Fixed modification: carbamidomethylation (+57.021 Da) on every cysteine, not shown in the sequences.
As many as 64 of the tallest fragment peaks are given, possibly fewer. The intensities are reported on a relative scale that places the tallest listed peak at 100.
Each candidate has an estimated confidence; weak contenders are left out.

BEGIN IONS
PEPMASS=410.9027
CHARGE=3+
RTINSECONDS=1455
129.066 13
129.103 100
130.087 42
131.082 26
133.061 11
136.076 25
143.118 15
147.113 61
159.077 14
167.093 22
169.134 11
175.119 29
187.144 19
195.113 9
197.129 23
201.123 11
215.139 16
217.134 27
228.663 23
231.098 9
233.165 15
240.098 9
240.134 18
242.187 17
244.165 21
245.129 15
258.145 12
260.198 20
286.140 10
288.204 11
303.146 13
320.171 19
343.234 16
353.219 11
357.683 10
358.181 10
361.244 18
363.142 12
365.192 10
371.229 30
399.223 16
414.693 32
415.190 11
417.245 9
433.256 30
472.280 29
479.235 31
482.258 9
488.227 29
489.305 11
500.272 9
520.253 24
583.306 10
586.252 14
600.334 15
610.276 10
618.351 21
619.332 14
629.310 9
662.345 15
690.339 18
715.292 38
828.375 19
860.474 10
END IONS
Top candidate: LKQ(+0.98)IEEQTIK
Posterior probability: 0.98
Mods: deamidation on Q3; Mass error: -0.4 ppm; Backbone bonds with an ion: 7 of 9; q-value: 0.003; Protein: Radixin (RDX, P35241); Position in protein: 351-360; Protein's organism: Homo sapiens; Neutral mass: 1229.686 Da; Residues whose order the peaks leave open: L1-K2, I4-E5
Fragment matches:
129.103,y1-H2O
147.113,y1
130.087,y1-NH3
371.229,b3
472.280,y4-NH3
618.351,y5
260.198,y2
361.244,y3
242.187,b2
343.234,a3
600.334,y5-H2O
353.219,b3-H2O
489.305,y4
365.192,y6-H2O^2+
860.474,y7
500.272,internal-KQ(+0.98)IE

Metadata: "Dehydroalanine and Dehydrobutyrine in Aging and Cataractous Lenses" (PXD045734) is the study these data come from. Taxonomy: Homo sapiens. Lens regions homogenized and split into water-soluble, urea-soluble and urea-insoluble fractions; reduced, alkylated, trypsin-digested, STAGE-tip cleaned; nanoLC C18 90-min gradient, Q Exactive Plus, data-dependent HCD MS/MS. Experimental condition: material: lens fiber cells; extract: urea-insoluble fraction. The enzyme used for digestion was trypsin. Fragmented by HCD.